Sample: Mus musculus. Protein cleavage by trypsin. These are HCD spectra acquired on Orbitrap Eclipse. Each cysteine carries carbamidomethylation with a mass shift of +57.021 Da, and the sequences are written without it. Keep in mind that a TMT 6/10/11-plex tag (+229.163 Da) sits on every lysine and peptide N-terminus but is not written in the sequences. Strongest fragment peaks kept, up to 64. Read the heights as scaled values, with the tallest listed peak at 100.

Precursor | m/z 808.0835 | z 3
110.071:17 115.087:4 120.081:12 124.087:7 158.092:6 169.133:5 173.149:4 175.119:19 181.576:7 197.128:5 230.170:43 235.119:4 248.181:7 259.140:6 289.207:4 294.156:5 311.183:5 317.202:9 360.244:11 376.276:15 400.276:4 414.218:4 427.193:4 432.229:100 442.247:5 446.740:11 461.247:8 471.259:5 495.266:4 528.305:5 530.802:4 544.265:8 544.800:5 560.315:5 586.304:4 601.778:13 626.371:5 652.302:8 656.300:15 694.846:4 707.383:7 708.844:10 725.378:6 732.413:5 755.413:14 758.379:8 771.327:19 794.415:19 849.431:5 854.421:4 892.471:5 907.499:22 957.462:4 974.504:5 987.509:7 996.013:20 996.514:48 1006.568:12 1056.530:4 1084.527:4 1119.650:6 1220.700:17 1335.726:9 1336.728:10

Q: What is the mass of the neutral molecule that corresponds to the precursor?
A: Using (m/z − 1.00728) × 3, the mass is 2421.229 Da.

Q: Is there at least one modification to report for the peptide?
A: No modification to report.

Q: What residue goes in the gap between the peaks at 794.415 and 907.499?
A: The observed gap, 113.084, agrees with the residue mass of leucine or isoleucine (L/I), 113.084.

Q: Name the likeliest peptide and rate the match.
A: SDPGRETDDTLVLSFVGQTR (confidence 99%)

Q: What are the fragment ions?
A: 120.081: imm F | 158.092: y1-NH3 | 175.119: y1 | 230.170: intact tag | 259.140: y2-NH3 | 289.207: a1 | 311.183: int(PGR) | 317.202: b1 | 414.218: b2-H2O | 432.229: b2 | 461.247: y4 | 544.265: b8²⁺ | 560.315: y5 | 586.304: b4 | 601.778: b9²⁺ | 652.302: b10²⁺ | 656.300: int(PGRETD) | 707.383: y6 | 708.844: b11²⁺ | 725.378: b5-NH3 | 758.379: b12²⁺ | 794.415: y7 | 849.431: b14-H2O²⁺ | 854.421: b6-NH3 | 907.499: y8 | 987.509: y18-NH3²⁺ | 996.013: y18²⁺ | 1006.568: y9 | 1119.650: y10 | 1220.700: y11 | 1335.726: y12 | 1336.728: y12 M+1

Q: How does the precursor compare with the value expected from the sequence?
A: From the calculated m/z, 808.0852, an error of -2.1 ppm follows.

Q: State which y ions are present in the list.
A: y1, y4, y5, y6, y7, y8, y9, y10, y11, y12 and y18.